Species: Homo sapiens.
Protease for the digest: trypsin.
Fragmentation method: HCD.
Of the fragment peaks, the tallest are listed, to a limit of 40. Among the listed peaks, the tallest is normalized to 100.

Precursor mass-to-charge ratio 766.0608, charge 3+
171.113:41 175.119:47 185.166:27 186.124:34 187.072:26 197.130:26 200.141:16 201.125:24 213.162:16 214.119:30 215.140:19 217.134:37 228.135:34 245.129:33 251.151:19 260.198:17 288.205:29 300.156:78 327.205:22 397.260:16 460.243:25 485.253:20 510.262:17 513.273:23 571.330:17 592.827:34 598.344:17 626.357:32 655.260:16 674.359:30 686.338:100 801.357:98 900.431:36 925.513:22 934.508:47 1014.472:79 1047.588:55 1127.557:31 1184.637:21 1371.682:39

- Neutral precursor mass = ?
  Computed: 2295.161 Da. Method: (m/z − 1.00728) × 3.

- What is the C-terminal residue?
  Lysine (K)

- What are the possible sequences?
  LGEINVIGEPFLNVN[Deamidated]C[Carbamidomethyl]EHIK - confident

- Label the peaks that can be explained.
  171.113 b2
185.166 VI-CO internal
186.124 NV-CO internal
187.072 GE internal
200.141 IN-CO internal
213.162 VI internal
214.119 NV internal
217.134 PF-CO internal
228.135 IN internal
245.129 PF internal
251.151 HI internal
260.198 y2
300.156 b3
327.205 INV internal
397.260 y3
510.262 b5-NH3
571.330 PFLNV internal
626.357 b6
686.338 y5
801.357 y6
900.431 y7
925.513 b9
1014.472 y8
1127.557 y9
1371.682 y11

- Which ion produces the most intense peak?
  You are looking at y5 at m/z 686.338, which corresponds to the last 5 residues (CEHIK), charge 1+.

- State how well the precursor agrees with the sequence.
  The deviation from the calculated m/z of 766.0596 is +1.6 ppm.

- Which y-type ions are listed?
  y2, y3, y5, y6, y7, y8, y9 and y11.

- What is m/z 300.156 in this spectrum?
  Ion: b3. m/z: 300.156. Corresponds to the first 3 residues (LGE), charge 1+.